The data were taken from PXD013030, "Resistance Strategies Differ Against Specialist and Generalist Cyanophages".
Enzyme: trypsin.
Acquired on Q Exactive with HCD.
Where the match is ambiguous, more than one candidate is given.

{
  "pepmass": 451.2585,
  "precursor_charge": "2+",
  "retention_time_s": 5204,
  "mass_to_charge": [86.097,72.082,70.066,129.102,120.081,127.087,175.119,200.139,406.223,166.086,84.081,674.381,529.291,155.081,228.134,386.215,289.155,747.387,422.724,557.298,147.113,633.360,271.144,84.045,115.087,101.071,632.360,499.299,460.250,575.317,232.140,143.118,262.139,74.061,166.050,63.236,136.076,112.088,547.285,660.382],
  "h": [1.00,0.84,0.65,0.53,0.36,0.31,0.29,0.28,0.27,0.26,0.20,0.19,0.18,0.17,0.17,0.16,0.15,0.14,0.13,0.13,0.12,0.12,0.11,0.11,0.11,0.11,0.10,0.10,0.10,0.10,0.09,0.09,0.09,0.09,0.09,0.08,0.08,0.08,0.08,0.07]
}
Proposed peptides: unknown
Precursor neutral mass: 900.502 Da